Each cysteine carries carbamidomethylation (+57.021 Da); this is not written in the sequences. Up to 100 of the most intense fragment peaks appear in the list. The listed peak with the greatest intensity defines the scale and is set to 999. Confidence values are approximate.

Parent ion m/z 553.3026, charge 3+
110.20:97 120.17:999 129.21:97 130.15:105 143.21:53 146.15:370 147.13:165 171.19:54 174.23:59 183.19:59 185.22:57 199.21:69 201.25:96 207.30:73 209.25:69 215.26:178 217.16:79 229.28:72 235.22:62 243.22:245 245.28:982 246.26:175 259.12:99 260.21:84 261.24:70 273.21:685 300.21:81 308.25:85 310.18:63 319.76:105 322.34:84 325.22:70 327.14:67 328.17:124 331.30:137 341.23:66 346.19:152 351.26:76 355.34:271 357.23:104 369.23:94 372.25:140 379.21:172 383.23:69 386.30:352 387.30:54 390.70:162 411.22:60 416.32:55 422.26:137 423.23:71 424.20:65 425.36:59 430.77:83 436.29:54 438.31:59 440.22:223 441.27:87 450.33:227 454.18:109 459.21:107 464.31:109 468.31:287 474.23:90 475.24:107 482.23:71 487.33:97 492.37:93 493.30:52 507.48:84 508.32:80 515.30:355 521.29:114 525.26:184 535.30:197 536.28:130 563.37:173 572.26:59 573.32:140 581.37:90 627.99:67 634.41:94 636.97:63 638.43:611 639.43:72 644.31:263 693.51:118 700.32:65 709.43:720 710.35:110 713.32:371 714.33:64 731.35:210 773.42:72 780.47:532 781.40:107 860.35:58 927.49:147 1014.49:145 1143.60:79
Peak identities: 110.20 (imm(H)), 120.17 (imm(F)), 130.15 (y1-NH3), 147.13 (y1), 243.22 (y2-NH3), 245.28 (a2), 260.21 (y2), 273.21 (b2), 319.76 (y6++), 331.30 (y3), 355.34 (y7++), 386.30 (b3), 387.30 (b3 isotope), 390.70 (y8++), 430.77 (b7-H2O++), 450.33 (y4-H2O), 464.31 (y9++), 468.31 (y4), 475.24 (b8++), 487.33 (a4), 515.30 (b4), 563.37 (y5-H2O or y11-H2O++), 572.26 (y11++), 581.37 (y5), 636.97 (y12++), 638.43 (y6), 639.43 (y6 isotope), 644.31 (b5), 693.51 (y13++), 709.43 (y7), 710.35 (y7 isotope), 713.32 (b6-H2O), 714.33 (b6-H2O isotope), 731.35 (b6), 780.47 (y8), 781.40 (y8 isotope), 927.49 (y9), 1014.49 (y10), 1143.60 (y11)
Proposed sequence: [Delta:H(2)C(2)]-VFLEESFAAGLHALK
P(correct): 0.90
Modifications: an acetaldehyde adduct on the N-terminus
Precursor error: -0.9 ppm
Backbone bonds with an ion: 13 of 14
Measured neutral mass: 1656.886 Da

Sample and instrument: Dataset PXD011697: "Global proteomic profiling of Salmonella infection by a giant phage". Experimental condition: organism: Salmonella enterica serovar Typhimurium; material: cells; medium: M9CA medium with glucose. Proteolytic enzyme: trypsin. The peptides were measured on Orbitrap Fusion Lumos. The fragment scans are low resolution (about ±0.5 m/z).